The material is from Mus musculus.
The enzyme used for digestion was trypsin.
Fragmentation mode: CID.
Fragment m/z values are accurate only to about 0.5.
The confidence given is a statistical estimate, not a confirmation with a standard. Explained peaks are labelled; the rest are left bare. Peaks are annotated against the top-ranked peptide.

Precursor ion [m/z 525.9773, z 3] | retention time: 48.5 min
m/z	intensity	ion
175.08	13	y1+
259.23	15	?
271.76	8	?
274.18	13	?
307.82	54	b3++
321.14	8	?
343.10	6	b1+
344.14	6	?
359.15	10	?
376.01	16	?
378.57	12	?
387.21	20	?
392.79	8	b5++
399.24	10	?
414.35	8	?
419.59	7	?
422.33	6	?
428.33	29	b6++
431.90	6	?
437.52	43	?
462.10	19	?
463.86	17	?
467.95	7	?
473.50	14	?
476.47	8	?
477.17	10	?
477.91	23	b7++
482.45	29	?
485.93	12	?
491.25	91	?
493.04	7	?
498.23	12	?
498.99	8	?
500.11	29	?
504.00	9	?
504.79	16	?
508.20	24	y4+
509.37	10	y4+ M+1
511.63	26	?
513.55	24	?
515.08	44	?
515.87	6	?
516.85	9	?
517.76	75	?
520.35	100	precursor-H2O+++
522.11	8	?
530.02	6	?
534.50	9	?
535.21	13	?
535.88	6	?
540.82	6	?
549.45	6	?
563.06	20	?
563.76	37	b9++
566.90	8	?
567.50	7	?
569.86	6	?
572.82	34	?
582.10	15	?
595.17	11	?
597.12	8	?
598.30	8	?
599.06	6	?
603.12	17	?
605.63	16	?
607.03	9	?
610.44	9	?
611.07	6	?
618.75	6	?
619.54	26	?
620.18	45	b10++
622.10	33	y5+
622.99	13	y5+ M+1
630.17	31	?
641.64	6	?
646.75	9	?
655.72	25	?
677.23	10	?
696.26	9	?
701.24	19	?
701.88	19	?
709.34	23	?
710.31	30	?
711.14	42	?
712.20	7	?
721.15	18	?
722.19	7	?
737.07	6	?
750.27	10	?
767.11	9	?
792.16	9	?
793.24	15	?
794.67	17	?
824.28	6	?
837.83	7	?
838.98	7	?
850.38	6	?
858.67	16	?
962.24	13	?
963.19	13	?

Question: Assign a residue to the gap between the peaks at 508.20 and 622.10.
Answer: For a gap of 113.90, the match is asparagine (N), with residue mass 114.04.

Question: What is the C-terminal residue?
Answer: The residue is arginine (R).

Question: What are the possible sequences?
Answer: [+229.1629]-LRDVAAVNGLYR
Conf.: firm

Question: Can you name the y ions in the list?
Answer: y1, y4 and y5.

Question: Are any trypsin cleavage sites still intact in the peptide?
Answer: Yes; the enzyme missed 1, after R2.

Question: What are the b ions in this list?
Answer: b1, b3, b5, b6, b7, b9 and b10.